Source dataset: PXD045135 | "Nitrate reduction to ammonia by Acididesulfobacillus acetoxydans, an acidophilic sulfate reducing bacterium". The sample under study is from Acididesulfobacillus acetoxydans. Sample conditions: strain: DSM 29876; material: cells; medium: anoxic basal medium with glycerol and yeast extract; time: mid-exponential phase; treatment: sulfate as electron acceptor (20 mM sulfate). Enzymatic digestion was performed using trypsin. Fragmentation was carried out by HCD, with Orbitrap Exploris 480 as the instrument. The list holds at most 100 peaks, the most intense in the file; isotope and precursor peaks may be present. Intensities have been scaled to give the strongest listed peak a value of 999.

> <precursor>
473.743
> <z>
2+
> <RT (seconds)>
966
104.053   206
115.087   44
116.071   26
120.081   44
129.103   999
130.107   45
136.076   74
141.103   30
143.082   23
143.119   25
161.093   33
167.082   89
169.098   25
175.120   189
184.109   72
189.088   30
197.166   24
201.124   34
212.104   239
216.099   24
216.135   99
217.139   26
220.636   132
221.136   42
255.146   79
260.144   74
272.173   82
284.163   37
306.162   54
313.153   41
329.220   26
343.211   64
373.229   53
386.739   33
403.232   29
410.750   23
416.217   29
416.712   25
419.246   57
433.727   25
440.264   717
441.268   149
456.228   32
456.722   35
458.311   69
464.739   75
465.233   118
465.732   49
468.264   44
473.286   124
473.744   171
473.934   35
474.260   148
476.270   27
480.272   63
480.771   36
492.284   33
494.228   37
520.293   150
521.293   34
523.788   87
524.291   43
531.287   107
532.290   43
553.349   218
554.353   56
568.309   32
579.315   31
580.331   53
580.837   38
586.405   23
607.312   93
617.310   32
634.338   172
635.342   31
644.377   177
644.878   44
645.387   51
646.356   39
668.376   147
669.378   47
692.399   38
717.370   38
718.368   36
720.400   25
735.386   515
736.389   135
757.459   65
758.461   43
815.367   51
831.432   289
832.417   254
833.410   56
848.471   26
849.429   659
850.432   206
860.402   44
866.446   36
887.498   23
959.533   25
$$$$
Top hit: PNTNTLMR [confident]
Mods: none
Calculated mass: 945.4702 Da
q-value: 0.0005
From protein: Electron transfer flavoprotein small subunit (DEACI_2541, A0A8S0WZA0)
Residues: 20-27
Protein's organism: Acididesulfobacillus acetoxydans
Neutral mass: 945.471 Da
Order not fixed by the main ion series: none
Fragment matches: 849.429 (y7), 735.386 (y6), 212.104 (b2), 104.053 (immonium M), 850.432 (y7 isotope), 175.120 (y1), 634.338 (y5), 473.744 (parent(2+)), 520.293 (y4), 736.389 (y6 isotope), 465.233 (parent-NH3(2+)), 464.739 (parent-H2O(2+)), 184.109 (a2), 419.246 (y3), 306.162 (y2), 465.732 (parent-NH3(2+) isotope), 313.153 (b3), 717.370 (y6-H2O), 718.368 (y6-H2O isotope), 521.293 (y4 isotope), 617.310 (y5-NH3), 635.342 (y5 isotope), 416.217 (y7-H2O(2+))